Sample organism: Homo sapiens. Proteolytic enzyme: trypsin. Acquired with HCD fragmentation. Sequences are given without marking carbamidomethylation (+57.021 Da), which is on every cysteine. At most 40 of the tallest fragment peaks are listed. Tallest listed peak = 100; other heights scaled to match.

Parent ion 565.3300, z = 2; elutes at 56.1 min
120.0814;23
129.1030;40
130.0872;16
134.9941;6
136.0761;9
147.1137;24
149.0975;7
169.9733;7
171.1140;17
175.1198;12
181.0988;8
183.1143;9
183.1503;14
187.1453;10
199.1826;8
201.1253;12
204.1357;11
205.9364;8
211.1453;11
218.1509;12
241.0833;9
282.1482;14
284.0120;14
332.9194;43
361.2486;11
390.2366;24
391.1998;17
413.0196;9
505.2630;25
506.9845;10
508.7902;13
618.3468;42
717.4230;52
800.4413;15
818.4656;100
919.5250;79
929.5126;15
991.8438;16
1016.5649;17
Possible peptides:
- LPTTVLN(deam)ATAK: 0.99
PTMs: deamidation on N7; Calculated mass: 1128.6390 Da; Precursor mass error: +5.7 ppm; Precursor neutral mass: 1128.645 Da; Residues whose order the peaks leave open: A8-T9
Matched peaks:
147.1137	y1
218.1509	y2
390.2366	y4
505.2630	y5
618.3468	y6
717.4230	y7
818.4656	y8
919.5250	y9
1016.5649	y10
508.7902	y10++
211.1453	b2
129.1030	y1-H2O
130.0872	y1-NH3
201.1253	y2-NH3
183.1503	a2